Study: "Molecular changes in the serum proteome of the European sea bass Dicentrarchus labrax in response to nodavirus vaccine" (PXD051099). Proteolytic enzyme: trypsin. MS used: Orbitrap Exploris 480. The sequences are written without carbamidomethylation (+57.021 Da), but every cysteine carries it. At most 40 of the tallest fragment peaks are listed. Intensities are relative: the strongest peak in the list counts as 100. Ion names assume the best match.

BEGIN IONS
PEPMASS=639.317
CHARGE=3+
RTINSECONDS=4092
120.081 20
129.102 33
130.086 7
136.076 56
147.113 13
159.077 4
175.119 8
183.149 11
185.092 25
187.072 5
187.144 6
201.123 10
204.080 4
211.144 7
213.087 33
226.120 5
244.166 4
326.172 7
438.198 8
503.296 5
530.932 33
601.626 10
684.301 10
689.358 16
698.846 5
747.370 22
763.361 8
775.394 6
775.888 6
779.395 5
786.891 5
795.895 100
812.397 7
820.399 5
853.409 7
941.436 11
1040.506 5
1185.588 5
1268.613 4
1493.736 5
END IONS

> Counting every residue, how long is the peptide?
Length: 16 residues.

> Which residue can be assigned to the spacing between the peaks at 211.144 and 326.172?
That is a gap of 115.028, so it matches aspartate (D) (residue mass 115.027).

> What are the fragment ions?
y(1)-H2O 129.102 | y(1)-NH3 130.086 | Y immonium 136.076 | y(1) 147.113 | a(2) 183.149 | PD-CO internal 185.092 | b(2) 211.144 | PD internal 213.087 | PQ internal 226.120 | b(3) 326.172 | DPPQ internal 438.198 | y(13)^3+ 530.932 | y(15)^3+ 601.626 | y(5) 684.301 | b(12)-H2O^2+ 689.358 | y(11)^2+ 698.846 | y(12)^2+ 747.370 | b(7) 763.361 | y(13)-H2O^2+ 786.891 | y(13)^2+ 795.895 | y(6) 812.397 | y(14)^2+ 853.409 | y(7) 941.436 | y(8) 1040.506 | y(10) 1268.613 | y(12) 1493.736

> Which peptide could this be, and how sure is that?
IPDPPQDLVEKYDQMK
P(correct): 0.90
Could also be: none found